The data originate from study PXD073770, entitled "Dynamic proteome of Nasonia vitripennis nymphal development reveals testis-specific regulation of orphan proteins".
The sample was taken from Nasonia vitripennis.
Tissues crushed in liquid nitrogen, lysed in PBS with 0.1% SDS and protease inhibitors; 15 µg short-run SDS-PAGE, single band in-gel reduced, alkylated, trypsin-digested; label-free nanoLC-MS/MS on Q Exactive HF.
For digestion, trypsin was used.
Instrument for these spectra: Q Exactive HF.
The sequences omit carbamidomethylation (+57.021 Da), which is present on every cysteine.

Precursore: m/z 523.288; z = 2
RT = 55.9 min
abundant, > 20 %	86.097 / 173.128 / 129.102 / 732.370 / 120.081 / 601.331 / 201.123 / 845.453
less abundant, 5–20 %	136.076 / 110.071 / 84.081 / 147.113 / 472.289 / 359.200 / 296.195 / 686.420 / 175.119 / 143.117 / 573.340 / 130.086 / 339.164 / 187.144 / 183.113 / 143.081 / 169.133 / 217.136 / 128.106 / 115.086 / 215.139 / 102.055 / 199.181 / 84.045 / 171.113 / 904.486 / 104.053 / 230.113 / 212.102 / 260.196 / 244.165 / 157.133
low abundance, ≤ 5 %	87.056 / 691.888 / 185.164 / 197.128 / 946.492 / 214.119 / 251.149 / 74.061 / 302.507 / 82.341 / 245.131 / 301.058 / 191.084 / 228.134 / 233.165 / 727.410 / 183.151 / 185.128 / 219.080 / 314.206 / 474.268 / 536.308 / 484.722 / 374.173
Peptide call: VTLMEIPSR
Estimated probability: 99%
Other contenders: nothing close
Mods: none
Chemical formula: C45H80N12O14S
Intensity explained: 54%
Backbone bonds with an ion: 7 of 8
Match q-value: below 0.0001
Measured neutral mass: 1044.561 Da
Assigned peaks: 74.061: T immonium, 84.045: E-H2O immonium, 86.097: L/I immonium, 102.055: E immonium, 104.053: M immonium, 173.128: a2, 175.119: y1, 183.113: b2-H2O, 187.144: internal TL-CO, 197.128: internal TL-H2O, 201.123: b2, 215.139: internal TL, 217.136: internal LM-CO, 228.134: y4-NH3++, 245.131: internal LM, 296.195: b3-H2O, 314.206: b3, 359.200: y3, 374.173: internal LME, 472.289: y4, 601.331: y5, 732.370: y6, 845.453: y7, 946.492: y8